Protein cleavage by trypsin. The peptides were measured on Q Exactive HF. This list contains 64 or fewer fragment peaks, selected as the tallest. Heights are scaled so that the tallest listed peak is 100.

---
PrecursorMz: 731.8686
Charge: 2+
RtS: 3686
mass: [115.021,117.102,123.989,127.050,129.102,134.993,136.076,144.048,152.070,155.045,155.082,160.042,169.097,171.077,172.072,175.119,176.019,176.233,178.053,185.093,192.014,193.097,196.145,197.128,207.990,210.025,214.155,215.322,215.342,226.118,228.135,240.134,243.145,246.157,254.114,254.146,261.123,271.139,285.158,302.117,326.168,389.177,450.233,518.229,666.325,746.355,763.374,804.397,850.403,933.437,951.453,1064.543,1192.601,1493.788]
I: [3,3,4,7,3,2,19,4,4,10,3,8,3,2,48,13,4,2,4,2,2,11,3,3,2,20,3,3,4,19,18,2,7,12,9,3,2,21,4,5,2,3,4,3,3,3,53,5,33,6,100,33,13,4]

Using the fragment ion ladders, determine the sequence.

Converting the precursor at m/z 731.8686 (2+) to neutral mass gives 1461.723 Da.

y ions in order from the C-terminus, measured from water plus a proton (19.018):
y1 175.119: +156.101 = R
y2 246.157: +71.038 = A
y? 666.325: +420.168 = an unresolved gap
y? 763.374: +97.049 = P
y? 850.403: +87.029 = S
y? 951.453: +101.050 = T
y? 1064.543: +113.090 = L/I
y? 1192.601: +128.058 = Q
End of the y ladder to MH+: 270.13 = a gap that could be N + R

b ladder (N-terminus first), start = proton (1.007):
b2 172.072: +171.065 = a gap that could be G + N
b3 271.139: +99.067 = V

Reading, N- to C-terminus: [gap 171.065]VQLTSP[gap 420.168]AR (unresolved stretches are given as masses). Any L could be I.

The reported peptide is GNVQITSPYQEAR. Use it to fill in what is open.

- GN: calculated 171.064, observed 171.065
- YQE: calculated 420.164, observed 420.168
Calculated mass 1461.721 Da; observed 1461.723 Da.

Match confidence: 99%
Fragment ions: 951.453 (y8) | 763.374 (y6) | 172.072 (b2) | 850.403 (y7) | 1064.543 (y9) | 271.139 (b3) | 136.076 (imm. Y) | 228.135 (int(VQ)) | 175.119 (y1) | 1192.601 (y10) | 246.157 (y2) | 155.045 (b2-NH3) | 254.114 (b3-NH3) | 243.145 (a3) | 933.437 (y8-H2O) | 666.325 (y5) | 746.355 (y6-NH3) | 518.229 (int(PYQE)) | 185.093 (int(SP)) | 261.123 (int(PY))